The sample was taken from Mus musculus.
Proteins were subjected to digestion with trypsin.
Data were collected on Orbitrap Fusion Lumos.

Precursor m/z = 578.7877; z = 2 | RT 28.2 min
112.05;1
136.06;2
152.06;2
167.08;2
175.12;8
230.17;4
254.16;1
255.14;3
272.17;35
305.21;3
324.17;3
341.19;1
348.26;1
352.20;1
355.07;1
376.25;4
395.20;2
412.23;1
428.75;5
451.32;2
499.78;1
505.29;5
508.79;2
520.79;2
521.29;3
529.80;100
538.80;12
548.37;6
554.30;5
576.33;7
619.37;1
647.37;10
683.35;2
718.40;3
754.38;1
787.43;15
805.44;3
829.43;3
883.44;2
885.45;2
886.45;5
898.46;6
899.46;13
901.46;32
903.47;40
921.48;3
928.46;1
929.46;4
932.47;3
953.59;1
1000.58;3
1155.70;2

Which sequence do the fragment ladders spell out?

Charge 2+ and m/z 578.7877 put the neutral mass of the precursor at 1155.561 Da.

Take a proton (1.007) as the start and read the b series from the N-terminus:
b1 376.25: +375.24 = A with the terminal +304.21
b2 505.29: +129.04 = E
b3 576.33: +71.04 = A
b4 647.37: +71.04 = A
b5 718.40: +71.03 = A
Interval from the last b ion to the full peptide (MH+ less H2O): 420.16 = residues not identified by this step

Result: (tmtpro)-AEAAA(420.16 Da), incomplete where a mass is shown.

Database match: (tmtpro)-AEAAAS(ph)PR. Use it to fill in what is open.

S(ph)PR accounts for the 420.16 gap (calc. 420.152).
The peptide's calculated mass is 1155.561 Da.

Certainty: 99%
Peak labels: 175.12 y1 | 272.17 y2 | 376.25 b1 | 505.29 b2 | 576.33 b3 | 647.37 b4 | 718.40 b5 | 254.16 y2-H2O | 255.14 y2-NH3 | 341.19 y3-H3PO4 | 412.23 y4-H3PO4 | 554.30 y6-H3PO4 | 683.35 y7-H3PO4 | 787.43 b6-H3PO4 | 348.26 a1 | 619.37 a4 | 529.80 precursor-H3PO4(2+) | 305.21 whole tag